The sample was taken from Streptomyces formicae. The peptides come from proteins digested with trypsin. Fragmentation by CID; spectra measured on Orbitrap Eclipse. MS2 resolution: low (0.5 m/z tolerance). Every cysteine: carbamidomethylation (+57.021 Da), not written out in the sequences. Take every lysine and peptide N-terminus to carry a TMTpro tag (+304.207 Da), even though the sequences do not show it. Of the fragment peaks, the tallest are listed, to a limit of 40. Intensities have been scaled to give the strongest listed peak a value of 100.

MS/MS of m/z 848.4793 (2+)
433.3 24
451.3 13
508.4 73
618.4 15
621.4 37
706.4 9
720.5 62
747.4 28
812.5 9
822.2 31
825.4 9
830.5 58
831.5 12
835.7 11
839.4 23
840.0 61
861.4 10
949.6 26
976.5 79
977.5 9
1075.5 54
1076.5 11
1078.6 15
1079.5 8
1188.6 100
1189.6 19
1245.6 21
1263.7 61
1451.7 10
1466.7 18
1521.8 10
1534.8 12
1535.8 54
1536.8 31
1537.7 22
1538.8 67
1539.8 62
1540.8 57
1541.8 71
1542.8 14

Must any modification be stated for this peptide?
Nope.

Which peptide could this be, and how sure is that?
QGQENDVIGK [secure, 99%]

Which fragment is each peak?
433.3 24 b1
451.3 13 y1
508.4 73 y2
618.4 15 b3
621.4 37 y3
706.4 9 ?
720.5 62 y4
747.4 28 b4
812.5 9 ?
822.2 31 ?
825.4 9 ?
830.5 58 ?
831.5 12 ?
835.7 11 y5
839.4 23 p-H2O++
840.0 61 ?
861.4 10 b5
949.6 26 y6
976.5 79 b6
977.5 9 b6 iso1
1075.5 54 b7
1076.5 11 b7 iso1
1078.6 15 y7
1079.5 8 y7 iso1
1188.6 100 b8
1189.6 19 b8 iso1
1245.6 21 b9
1263.7 61 y9
1451.7 10 ?
1466.7 18 ?
1521.8 10 ?
1534.8 12 ?
1535.8 54 ?
1536.8 31 ?
1537.7 22 ?
1538.8 67 ?
1539.8 62 ?
1540.8 57 ?
1541.8 71 ?
1542.8 14 ?

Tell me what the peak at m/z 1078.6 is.
The peak at m/z 1078.6 belongs to y7, i.e. the last 7 residues (ENDVIGK), charge 1+.